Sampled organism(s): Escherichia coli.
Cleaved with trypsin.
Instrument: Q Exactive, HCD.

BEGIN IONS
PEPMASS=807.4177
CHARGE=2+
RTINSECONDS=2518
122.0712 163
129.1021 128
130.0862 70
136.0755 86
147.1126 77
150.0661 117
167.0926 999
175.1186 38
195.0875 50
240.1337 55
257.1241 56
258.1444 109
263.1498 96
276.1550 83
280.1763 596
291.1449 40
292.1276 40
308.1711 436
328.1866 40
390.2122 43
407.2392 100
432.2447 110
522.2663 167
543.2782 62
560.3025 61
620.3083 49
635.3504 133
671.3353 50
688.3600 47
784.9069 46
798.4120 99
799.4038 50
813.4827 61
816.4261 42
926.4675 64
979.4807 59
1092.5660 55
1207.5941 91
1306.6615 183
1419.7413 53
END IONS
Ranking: {"H[Carbamidomethyl]LVDLYQQQGVEK": 0.45, "[Carbamidomethyl]-HLVDLYQQQGVEK": 0.45}
Source protein: Transaldolase A (talA, P0A869); Taxon: Escherichia coli; Observed mass: 1612.821 Da
Peak assignments (best match): 129.10 (y1-H2O), 130.09 (y1-NH3), 136.08 (immonium Y), 147.11 (y1), 167.09 (a1), 257.12 (internal-QQ), 258.14 (y2-H2O), 276.16 (y2), 280.18 (a2), 292.13 (internal-YQ), 308.17 (b2), 328.19 (internal-LVD), 407.24 (b3), 432.24 (y4), 522.27 (b4), 543.28 (y5-NH3), 560.30 (y5), 620.31 (b10++), 635.35 (b5), 671.34 (y6-NH3), 688.36 (y6), 798.41 (b6), 816.43 (y7), 926.47 (b7), 979.48 (y8), 1092.57 (y9), 1207.59 (y10), 1306.66 (y11), 1419.74 (y12)